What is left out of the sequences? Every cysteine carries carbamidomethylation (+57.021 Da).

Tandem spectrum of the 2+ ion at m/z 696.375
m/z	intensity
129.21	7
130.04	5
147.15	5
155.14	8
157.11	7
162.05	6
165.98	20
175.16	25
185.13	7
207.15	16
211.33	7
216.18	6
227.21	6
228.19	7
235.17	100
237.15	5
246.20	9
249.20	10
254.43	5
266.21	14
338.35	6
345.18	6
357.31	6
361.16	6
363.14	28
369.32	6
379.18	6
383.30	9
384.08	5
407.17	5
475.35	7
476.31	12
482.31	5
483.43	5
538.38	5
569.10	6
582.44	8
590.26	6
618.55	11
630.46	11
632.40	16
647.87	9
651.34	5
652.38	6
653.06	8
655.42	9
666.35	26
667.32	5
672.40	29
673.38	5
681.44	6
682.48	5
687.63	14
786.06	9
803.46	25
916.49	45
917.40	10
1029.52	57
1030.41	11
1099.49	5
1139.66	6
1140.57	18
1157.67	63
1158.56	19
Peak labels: 157.11 y1-H2O, 175.16 y1, 207.15 a2, 235.17 b2, 345.18 b3-H2O, 363.14 b3, 476.31 b4, 647.87 y11^2+, 655.42 y6-NH3, 672.40 y6, 673.38 y6 isotope, 687.63 precursor-H2O^2+, 803.46 y7, 916.49 y8, 917.40 y8 isotope, 1029.52 y9, 1030.41 y9 isotope, 1139.66 y10-H2O, 1140.57 y10-NH3, 1157.67 y10, 1158.56 y10 isotope
Possible identities:
  PHQIIMSPAIER (prob. 0.70)
  PHQIIMPSAIER (prob. 0.15)
More than one sequence is compatible with the scan.
Observed mass: 1390.735 Da

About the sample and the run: The sample is from Homo sapiens. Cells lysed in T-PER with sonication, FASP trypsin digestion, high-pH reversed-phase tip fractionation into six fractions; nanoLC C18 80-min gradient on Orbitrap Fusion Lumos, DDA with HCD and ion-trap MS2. Recorded for this sample: run type: fraction series; strain: HCCLM3; material: cultured cells; health: hepatocellular carcinoma; medium: DMEM with 10% fetal bovine serum; extract: whole-cell lysate tryptic peptides, high-pH reversed-phase fractionated; fraction: 5. The peptides result from digestion with trypsin. For these spectra the fragmentation method was HCD. Fragment m/z values are accurate only to about 0.5.